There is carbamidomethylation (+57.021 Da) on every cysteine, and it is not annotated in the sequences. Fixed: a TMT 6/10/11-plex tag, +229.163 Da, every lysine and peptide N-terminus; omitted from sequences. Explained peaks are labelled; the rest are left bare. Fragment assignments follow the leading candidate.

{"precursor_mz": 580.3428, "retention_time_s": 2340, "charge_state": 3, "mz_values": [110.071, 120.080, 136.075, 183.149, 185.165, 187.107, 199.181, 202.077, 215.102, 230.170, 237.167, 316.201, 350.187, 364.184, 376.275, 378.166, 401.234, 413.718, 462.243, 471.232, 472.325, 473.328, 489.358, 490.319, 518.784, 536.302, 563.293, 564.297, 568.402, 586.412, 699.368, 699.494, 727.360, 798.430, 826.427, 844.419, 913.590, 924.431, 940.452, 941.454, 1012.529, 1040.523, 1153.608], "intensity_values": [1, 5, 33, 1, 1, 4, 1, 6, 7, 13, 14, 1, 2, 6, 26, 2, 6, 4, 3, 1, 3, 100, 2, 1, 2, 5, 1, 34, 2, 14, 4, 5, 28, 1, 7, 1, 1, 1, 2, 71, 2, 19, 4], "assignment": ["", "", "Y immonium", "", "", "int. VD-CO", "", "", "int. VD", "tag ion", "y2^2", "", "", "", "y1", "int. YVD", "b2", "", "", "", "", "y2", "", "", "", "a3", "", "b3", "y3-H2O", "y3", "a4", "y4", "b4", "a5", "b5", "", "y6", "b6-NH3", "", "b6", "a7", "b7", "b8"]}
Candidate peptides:
1. GNYYVDVILPK (0.65)
2. GNYYVDVLLPK (0.35)
Leucine and isoleucine cannot be told apart here.

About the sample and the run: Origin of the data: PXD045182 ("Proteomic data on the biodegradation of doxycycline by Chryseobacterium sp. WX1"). The analysed material came from Chryseobacterium sp. P567. Proteolysis: trypsin. Fragment spectra were generated by HCD and measured on Orbitrap Exploris 480.